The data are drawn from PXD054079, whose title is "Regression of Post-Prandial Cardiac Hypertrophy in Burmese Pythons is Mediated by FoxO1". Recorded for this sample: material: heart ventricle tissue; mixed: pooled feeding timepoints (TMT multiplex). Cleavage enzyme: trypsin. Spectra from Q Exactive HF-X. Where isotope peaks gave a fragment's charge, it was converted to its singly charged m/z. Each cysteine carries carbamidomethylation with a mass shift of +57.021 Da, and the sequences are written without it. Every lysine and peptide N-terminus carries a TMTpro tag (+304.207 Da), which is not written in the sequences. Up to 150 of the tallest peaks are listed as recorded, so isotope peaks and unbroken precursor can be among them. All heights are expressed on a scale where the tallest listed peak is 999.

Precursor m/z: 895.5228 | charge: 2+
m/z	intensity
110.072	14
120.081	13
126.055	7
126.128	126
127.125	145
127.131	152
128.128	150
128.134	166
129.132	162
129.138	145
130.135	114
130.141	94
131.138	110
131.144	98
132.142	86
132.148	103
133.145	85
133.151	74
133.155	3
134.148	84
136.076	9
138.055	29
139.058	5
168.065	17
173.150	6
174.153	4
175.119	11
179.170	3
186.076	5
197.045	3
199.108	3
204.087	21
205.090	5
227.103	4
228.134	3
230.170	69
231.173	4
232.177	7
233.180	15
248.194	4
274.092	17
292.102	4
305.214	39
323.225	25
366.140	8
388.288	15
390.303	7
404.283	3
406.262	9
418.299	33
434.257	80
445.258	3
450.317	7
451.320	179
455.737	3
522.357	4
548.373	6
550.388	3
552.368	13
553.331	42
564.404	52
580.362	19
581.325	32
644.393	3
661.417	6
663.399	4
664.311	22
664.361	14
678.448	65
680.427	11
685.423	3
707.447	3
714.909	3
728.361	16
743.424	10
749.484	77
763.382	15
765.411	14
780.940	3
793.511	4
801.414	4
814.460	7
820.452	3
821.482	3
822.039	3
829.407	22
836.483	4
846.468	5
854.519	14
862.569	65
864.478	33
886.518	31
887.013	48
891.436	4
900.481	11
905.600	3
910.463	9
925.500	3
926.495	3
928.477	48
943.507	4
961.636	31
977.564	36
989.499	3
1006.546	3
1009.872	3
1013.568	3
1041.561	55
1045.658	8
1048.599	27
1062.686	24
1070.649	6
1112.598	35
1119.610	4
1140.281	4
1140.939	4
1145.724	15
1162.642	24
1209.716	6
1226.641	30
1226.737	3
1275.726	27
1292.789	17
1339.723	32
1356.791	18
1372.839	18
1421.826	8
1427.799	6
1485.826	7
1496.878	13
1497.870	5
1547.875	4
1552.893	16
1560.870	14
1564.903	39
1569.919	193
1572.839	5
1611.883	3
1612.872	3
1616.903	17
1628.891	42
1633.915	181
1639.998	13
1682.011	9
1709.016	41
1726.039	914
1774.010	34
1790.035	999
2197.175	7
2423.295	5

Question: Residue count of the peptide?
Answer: 10 residues in total.

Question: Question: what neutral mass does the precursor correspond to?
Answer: Applying (m/z − 1.00728) × 2 yields 1789.031 Da.

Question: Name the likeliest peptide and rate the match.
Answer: {"EFM[+15.9949]TVLANIK": "99%"}

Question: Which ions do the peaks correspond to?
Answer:
y1 451.320
y2 564.404
y3 678.448
y4 749.484
y5 862.569
y6 961.636
y7 1062.686
y8 1209.716
y9 1356.791
b1 434.257
b2 581.325
b3 728.361
b4 829.407
b5 928.477
b6 1041.561
b7 1112.598
b8 1226.641
b9 1339.723
y3-17 661.417
y7-17 1045.658
y8-64 1145.724
y9-64 1292.789
b3-64 664.361
b4-64 765.411
b5-64 864.478
b5-18 910.463
b6-64 977.564
b7-64 1048.599
b8-64 1162.642
b9-64 1275.726
a1 406.262
a2 553.331
a4 801.414
a5 900.481
a6 1013.568
prec-18^2+ 886.518
prec-17^2+ 887.013
prec 1790.035
Imm-F 120.081
tag ion 305.214
tag reporter 126.128
tag reporter 127.125
tag reporter 127.131
tag reporter 128.128
tag reporter 128.134
tag reporter 129.132
tag reporter 129.138
tag reporter 130.135
tag reporter 130.141
tag reporter 131.138
tag reporter 131.144
tag reporter 132.142
tag reporter 132.148
tag reporter 133.145
tag reporter 133.151
tag reporter 133.155
tag reporter 134.148

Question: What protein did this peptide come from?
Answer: Laminin subunit alpha-2 (LAMA2, A0A9F5ICV6), residues 132 to 141.